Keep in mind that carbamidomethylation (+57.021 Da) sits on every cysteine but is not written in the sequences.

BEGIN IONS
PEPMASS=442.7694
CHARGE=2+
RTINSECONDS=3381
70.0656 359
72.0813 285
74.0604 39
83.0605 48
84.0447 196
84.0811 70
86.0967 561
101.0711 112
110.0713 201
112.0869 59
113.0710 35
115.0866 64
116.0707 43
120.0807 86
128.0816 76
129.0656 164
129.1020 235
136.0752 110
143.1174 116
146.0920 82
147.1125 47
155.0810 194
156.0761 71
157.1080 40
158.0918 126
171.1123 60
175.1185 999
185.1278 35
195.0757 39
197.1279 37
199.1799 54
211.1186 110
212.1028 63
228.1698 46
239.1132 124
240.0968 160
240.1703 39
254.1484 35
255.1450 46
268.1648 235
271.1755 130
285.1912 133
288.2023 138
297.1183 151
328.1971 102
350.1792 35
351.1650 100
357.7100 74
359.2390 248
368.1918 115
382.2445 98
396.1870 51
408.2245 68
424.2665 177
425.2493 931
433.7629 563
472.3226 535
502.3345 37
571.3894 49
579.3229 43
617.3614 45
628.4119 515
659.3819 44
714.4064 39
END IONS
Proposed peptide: QQGVLALR [confident]
Modifications: none; Precursor mass error: +0.3 ppm; Backbone bonds with an ion: 6 of 7; Protein match: Methionine--tRNA ligase, cytoplasmic (Mars1, Q68FL6); Residues: 192-199; Measured neutral mass: 883.524 Da; Residues the ladder does not order: none
Peak assignments: [(72.0813, "V immonium"), (84.0447, "Q-NH3 immonium"), (86.0967, "L/I immonium"), (101.0711, "a1"), (112.0869, "R-NH3 immonium"), (157.1080, "y1-H2O"), (158.0918, "y1-NH3"), (175.1185, "y1"), (185.1278, "internal LA"), (239.1132, "b2-H2O"), (240.0968, "b2-NH3"), (271.1755, "y2-NH3"), (288.2023, "y2"), (297.1183, "b3-NH3"), (359.2390, "y3"), (396.1870, "b4-NH3"), (433.7629, "parent-H2O 2+"), (472.3226, "y4"), (571.3894, "y5"), (579.3229, "b6-H2O"), (628.4119, "y6")]

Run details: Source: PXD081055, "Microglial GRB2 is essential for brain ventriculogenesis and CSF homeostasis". Taxon: Mus musculus. The sample: material: whole brain; genotype: wild type (Grb2 fl/fl control). The proteins were cleaved with trypsin. The instrument in this experiment was Q Exactive Plus; ions were fragmented by HCD.